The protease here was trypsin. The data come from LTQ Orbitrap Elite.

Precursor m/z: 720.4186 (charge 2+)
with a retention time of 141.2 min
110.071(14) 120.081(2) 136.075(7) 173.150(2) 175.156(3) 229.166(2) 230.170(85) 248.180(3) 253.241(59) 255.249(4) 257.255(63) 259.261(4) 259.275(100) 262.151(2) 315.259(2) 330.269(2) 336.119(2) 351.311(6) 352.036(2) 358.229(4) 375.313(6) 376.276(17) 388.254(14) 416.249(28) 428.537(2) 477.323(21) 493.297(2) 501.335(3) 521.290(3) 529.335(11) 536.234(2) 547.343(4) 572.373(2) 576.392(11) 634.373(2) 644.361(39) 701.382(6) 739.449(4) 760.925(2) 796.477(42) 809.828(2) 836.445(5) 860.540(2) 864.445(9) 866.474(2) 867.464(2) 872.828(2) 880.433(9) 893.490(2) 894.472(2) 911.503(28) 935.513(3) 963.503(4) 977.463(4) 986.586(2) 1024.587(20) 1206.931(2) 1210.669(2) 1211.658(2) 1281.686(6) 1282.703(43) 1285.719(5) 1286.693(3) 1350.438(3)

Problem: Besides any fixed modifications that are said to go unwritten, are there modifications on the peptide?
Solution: Yes, this peptide carries a TMT 6/10/11-plex tag on the N-terminus, deamidation on N3 and a TMT 6/10/11-plex tag on K8.

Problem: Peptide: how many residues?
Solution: Number of residues: 8.

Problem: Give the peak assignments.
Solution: y1 +K[TMT6plex] = 376.276, y2 +T = 477.323, y3 +V = 576.392, y4 +Y = 739.449, y5 +G = 796.477, y6 +N[Deamidated] = 911.503, y7 +L = 1024.587, b1 +[TMT6plex]-W = 416.249, b2 +L = 529.335, b3 +N[Deamidated] = 644.361, b4 +G = 701.382, b5 +Y = 864.445, y6-18 = 893.490, y6-17 = 894.472, a1 = 388.254, a2 = 501.335, a5 = 836.445, N[Deamidated]GY internal = 336.119, immonium Y = 136.075, tag ion = 230.170

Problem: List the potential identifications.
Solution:
- [TMT6plex]-WLN[Deamidated]GYVTK[TMT6plex] 0.99

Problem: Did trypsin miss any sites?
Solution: No site was missed.